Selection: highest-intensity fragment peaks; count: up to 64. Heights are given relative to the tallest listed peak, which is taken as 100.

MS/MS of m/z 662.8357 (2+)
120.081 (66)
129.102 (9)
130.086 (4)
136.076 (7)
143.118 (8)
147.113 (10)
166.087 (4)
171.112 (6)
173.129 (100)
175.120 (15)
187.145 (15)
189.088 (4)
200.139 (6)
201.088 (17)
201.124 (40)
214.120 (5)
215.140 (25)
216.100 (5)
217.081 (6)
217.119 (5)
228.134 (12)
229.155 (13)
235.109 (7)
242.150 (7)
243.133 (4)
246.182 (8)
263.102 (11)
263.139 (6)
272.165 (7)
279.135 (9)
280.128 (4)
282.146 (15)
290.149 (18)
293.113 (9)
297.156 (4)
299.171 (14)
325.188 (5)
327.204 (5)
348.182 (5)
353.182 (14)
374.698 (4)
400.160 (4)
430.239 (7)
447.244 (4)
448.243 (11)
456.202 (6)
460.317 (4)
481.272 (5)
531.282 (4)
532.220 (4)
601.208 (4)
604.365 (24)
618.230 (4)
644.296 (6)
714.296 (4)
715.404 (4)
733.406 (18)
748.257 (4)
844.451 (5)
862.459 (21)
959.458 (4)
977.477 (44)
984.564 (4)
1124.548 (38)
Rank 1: SLFDEEGSTIVK (confidence 99%)
Mods: none | Precursor mass error: +0.8 ppm | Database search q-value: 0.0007 | Precursor neutral mass: 1323.657 Da
Assignments: 120.081 is immonium F | 129.102 is y1-18 | 130.086 is y1-17 | 147.113 is y1 | 173.129 is a2 | 187.145 is internal-TI-28 | 189.088 is internal-ST | 201.124 is b2 | 215.140 is internal-TI | 229.155 is y2-17 | 235.109 is internal-FD-28 | 246.182 is y2 | 263.102 is internal-FD | 460.317 is y4 | 604.365 is y6 | 715.404 is y7-18 | 733.406 is y7 | 844.451 is y8-18 | 862.459 is y8 | 959.458 is y9-18 | 977.477 is y9 | 1124.548 is y10

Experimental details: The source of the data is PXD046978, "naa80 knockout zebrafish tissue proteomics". Sample source (organism): Danio rerio. Recorded for this sample: material: gut; genotype: wild type. The proteins underwent trypsin digestion. The peptide ions were fragmented by HCD; the mass spectrometer was Orbitrap Exploris 480.